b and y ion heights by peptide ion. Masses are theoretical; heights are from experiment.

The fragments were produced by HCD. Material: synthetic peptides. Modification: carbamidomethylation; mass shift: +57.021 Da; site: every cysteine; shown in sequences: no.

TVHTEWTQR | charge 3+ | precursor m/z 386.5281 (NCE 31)
(152.092,1%) = y2++
(169.595,1%) = b3++
(175.119,35%) = y1
(201.123,10%) = b2
(202.616,11%) = y3++
(284.640,3%) = b5++
(295.656,3%) = y4++
(303.178,61%) = y2
(338.182,24%) = b3
(377.680,5%) = b6++
(404.225,100%) = y3
(439.230,11%) = b4
(479.230,17%) = y7++
(528.765,6%) = y8++
(568.273,18%) = b5
(590.305,24%) = y4
(719.347,6%) = y5
(754.352,3%) = b6
(820.395,11%) = y6
(855.400,1%) = b7
(957.454,1%) = y7

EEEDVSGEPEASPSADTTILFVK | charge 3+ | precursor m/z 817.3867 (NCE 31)
(147.113,78%) = y1
(197.128,38%) = y3++
(246.181,14%) = y2
(259.092,33%) = b2
(310.213,2%) = y5++
(388.135,14%) = b3
(393.250,37%) = y3
(503.162,37%) = b4
(506.334,18%) = y4
(596.335,92%) = y11++
(602.230,13%) = b5
(639.851,20%) = y12++
(689.262,3%) = b6
(720.465,9%) = y6
(746.284,25%) = b7
(788.417,33%) = y15++
(821.513,12%) = y7
(875.326,26%) = b8
(936.540,16%) = y8
(972.379,2%) = b9
(974.499,8%) = y19++
(1007.577,19%) = y9
(1094.609,31%) = y10
(1101.422,6%) = b10
(1161.055,18%) = y22++
(1191.662,100%) = y11
(1259.491,2%) = b12
(1278.694,20%) = y12
(1349.731,6%) = y13

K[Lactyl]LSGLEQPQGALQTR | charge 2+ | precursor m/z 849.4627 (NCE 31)
(175.119,16%) = y1
(276.167,7%) = y2
(314.207,28%) = b2
(401.239,28%) = b3
(404.225,16%) = y3
(435.743,4%) = y8++
(458.261,15%) = b4
(517.309,13%) = y4
(527.282,1%) = b9++
(564.294,1%) = y10++
(571.345,11%) = b5
(588.346,5%) = y5
(645.368,21%) = y6
(692.863,1%) = y13++
(700.388,8%) = b6
(773.426,4%) = y7
(828.446,9%) = b7
(870.479,100%) = y8
(925.499,1%) = b8
(998.538,27%) = y9
(1053.557,1%) = b9
(1110.579,4%) = b10
(1127.580,32%) = y10
(1181.616,1%) = b11
(1240.664,7%) = y11
(1294.700,1%) = b12
(1297.686,14%) = y12
(1384.718,44%) = y13
(1497.802,2%) = y14

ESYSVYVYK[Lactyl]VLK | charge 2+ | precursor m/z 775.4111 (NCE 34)
(147.113,39%) = y1
(217.082,29%) = b2
(260.197,23%) = y2
(359.265,30%) = y3
(380.145,6%) = b3
(467.177,6%) = b4
(559.381,31%) = y4
(722.445,48%) = y5
(821.513,44%) = y6
(984.576,100%) = y7
(1083.645,23%) = y8
(1170.677,25%) = y9

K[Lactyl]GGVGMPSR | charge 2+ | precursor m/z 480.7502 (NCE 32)
(175.119,20%) = y1
(258.145,43%) = b2
(315.166,66%) = b3
(359.204,65%) = y3
(414.235,15%) = b4
(471.256,15%) = b5
(490.244,13%) = y4
(547.266,95%) = y5
(602.297,5%) = b6
(646.334,26%) = y6
(703.356,67%) = y7
(760.377,100%) = y8

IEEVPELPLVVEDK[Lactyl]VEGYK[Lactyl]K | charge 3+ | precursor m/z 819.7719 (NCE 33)
(147.113,17%) = y1
(243.134,100%) = b2
(372.177,50%) = b3
(471.245,6%) = b4
(824.446,24%) = y13++
(880.988,5%) = y14++
(881.480,10%) = b15++
(945.509,4%) = y15++
(994.035,16%) = y16++
(1239.610,13%) = y9
(1338.679,23%) = y10
(1437.747,10%) = y11
(1647.884,35%) = y13

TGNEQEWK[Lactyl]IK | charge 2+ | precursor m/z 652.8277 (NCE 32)
(147.113,100%) = y1
(260.197,55%) = y2
(273.119,53%) = b3
(388.221,16%) = y5++
(402.162,21%) = b4
(460.313,60%) = y3
(516.772,3%) = y7++
(530.221,4%) = b5
(579.775,2%) = b9++
(646.392,42%) = y4
(659.263,16%) = b6
(775.435,73%) = y5
(845.342,3%) = b7
(903.493,57%) = y6
(1032.536,30%) = y7
(1045.458,4%) = b8
(1146.579,7%) = y8
(1203.600,5%) = y9